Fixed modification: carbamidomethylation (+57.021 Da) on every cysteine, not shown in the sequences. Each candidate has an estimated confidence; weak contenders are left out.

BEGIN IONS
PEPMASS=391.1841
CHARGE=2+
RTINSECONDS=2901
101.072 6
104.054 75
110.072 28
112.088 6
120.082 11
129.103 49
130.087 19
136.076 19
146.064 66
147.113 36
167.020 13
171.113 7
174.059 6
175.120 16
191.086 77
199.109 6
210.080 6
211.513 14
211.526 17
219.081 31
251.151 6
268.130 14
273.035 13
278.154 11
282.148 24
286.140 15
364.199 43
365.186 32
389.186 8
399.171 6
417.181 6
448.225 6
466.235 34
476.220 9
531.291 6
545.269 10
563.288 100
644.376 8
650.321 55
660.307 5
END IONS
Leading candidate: MSPTSMK (99%)
Modified residues: none
Molecular formula: C31H56N8O11S2
Theoretical neutral mass: 780.3510 Da
Matched intensity: 66%
Protein match: 3-hydroxyisobutyryl-CoA hydrolase, mitochondrial (Hibch, Q86BP1)
Protein positions: 301-307
Protein's organism: Drosophila melanogaster
Order not shown by the fragments: none
Explained peaks: y1 (147.113), y2 (278.154), y3 (365.186), y4 (466.235), y5 (563.288), y5^2 (282.148), y6 (650.321), b2 (219.081), b4 (417.181), y1-H2O (129.103), y1-NH3 (130.087), y4-H2O (448.225), b4-H2O (399.171), a2 (191.086), a4 (389.186), internal PT-CO (171.113), internal PT (199.109), internal SPT-H2O (268.130), internal SPT (286.140), M immonium (104.054)

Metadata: Sample organism: Drosophila melanogaster. The proteins underwent trypsin digestion. The data were collected using HCD fragmentation.